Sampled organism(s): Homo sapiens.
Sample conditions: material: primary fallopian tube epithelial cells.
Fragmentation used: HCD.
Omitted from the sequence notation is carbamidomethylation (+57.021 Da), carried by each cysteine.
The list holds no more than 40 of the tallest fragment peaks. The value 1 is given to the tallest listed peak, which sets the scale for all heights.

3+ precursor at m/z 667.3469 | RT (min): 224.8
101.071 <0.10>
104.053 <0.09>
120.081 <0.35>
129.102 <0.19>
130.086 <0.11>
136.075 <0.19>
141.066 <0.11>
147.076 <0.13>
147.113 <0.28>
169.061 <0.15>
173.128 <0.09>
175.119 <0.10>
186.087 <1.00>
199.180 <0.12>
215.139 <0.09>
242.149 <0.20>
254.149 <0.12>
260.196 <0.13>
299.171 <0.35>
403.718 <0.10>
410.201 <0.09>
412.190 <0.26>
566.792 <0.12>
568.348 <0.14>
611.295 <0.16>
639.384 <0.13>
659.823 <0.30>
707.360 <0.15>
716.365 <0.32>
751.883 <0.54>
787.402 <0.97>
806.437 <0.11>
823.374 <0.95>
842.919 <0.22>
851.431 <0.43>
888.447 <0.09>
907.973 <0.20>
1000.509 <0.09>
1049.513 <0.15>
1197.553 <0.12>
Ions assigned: 147.113 y1 +K; 260.196 y2 +L; 566.792 y10(2+); 659.823 y12(2+) +AD; 716.365 y13(2+) +I; 751.883 y14(2+) +A; 787.402 y15(2+) +A; 851.431 y16(2+) +Q; 907.973 y17(2+) +L; 186.087 b2 +AN; 299.171 b3 +L; 129.102 y1-H2O; 130.086 y1-NH3; 707.360 y13-H2O(2+); 842.919 y16-NH3(2+); 169.061 b2-NH3; 410.201 b4-NH3; 1000.509 prec(2+); 242.149 internal LQ; 101.071 imm(Q); 104.053 imm(M)
Assignment: ANLQAAIADAEQRGEMALK (prob. 0.99)
Modified residues: none; Elemental formula: C83H142N26O29S; Calculated mass: 1999.0157 Da; Precursor mass error: +1.6 ppm; Explained intensity: 63%; Cleavages seen: 9 of 18; Observed mass: 1999.019 Da; Stretches of unproven order: A1-N2, A8-D9, A10-A17